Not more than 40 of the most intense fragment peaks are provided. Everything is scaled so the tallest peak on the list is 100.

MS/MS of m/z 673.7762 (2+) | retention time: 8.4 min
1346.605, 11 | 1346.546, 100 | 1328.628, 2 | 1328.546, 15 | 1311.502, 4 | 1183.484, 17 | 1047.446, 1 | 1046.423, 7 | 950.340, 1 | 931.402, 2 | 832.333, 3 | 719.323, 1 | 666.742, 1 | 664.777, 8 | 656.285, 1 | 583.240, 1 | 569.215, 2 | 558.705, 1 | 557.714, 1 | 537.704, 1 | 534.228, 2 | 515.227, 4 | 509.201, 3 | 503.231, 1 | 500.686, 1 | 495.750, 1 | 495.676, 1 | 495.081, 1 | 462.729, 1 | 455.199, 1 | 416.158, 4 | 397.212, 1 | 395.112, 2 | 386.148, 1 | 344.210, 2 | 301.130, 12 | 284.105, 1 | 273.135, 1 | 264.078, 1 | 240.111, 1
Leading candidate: YHDVC[Carbamidomethyl]SGMYSK - 99%
PTMs: carbamidomethylation on C5; Mass error: -3.9 ppm; Protein match: Uncharacterized membrane protein YHL071W (YHL017W, P38745); Residues: 29-39
Ions assigned:
a(2)	273.135
b(2)	301.130
y(3)	397.212
b(3)	416.158
b(4)	515.227
y(10)-H2O^2	583.240
precursor-H2O^2	664.777
y(7)	832.333
y(8)	931.402
b(8)	950.340
y(9)	1046.423
y(10)	1183.484
precursor	1346.546

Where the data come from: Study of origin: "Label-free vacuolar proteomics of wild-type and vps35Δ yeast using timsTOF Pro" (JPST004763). The sample was taken from Saccharomyces cerevisiae. Sample conditions: strain: BY4741; material: isolated vacuoles; genotype: vps35 deletion; time: stationary phase. The protease used was trypsin. Spectra were acquired on timsTOF Pro.